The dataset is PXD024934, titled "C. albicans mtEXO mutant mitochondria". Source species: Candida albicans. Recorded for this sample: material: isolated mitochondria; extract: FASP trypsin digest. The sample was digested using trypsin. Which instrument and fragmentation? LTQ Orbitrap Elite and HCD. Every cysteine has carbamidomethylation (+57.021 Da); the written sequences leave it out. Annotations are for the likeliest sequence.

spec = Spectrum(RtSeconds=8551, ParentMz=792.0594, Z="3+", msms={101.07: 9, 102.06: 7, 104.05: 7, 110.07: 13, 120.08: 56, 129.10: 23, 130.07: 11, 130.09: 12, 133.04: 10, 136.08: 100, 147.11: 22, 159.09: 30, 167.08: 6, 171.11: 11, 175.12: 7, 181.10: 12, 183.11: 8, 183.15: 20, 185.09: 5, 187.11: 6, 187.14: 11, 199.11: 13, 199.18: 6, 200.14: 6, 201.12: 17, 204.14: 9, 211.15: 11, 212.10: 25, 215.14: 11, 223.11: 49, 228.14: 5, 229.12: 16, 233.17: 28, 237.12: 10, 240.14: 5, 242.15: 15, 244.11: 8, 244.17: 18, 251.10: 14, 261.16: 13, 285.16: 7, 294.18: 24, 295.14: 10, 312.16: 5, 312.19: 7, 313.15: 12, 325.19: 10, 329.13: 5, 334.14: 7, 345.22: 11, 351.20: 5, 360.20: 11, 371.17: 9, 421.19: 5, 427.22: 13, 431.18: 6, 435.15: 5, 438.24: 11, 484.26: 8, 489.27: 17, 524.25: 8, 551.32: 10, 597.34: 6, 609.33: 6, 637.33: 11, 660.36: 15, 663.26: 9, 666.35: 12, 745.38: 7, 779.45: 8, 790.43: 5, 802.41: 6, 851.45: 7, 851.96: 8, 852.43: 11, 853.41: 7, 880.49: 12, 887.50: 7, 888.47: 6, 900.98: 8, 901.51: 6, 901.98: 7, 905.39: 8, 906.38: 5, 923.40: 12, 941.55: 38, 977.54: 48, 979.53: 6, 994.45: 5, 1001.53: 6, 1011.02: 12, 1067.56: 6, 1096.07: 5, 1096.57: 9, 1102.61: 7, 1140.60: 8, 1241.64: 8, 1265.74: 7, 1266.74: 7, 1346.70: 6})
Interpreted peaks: {"136.08": "imm. Y", "120.08": "imm. F", "977.54": "y9", "233.17": "a2", "294.18": "internal-PIT-H2O", "129.10": "y1-H2O", "147.11": "y1", "489.27": "y9^2", "427.22": "internal-PTLD", "261.16": "b2", "880.49": "y8", "923.40": "b8", "666.35": "y6", "130.09": "y1-NH3", "438.24": "y4", "551.32": "y5", "133.04": "imm. C(cam)", "204.14": "y2", "1241.64": "y11", "1140.60": "y10", "779.45": "y7", "905.39": "b8-H2O", "312.19": "internal-PIT", "187.11": "y2-NH3", "351.20": "y3", "421.19": "b3", "906.38": "b8-NH3"}
Sequences that fit:
  FICSVDNSPITYPTLDLSFGK (confidence 0.90)
Theoretical neutral mass: 2373.1562 Da
Precursor error: +0.1 ppm
Backbone bonds with an ion: 14 of 20
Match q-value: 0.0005
Source protein: AB hydrolase-1 domain-containing protein (CAALFM_C110690WA, Q59WE9)
Position in protein: 160-180
Protein's organism: Candida albicans
Measured neutral mass: 2373.156 Da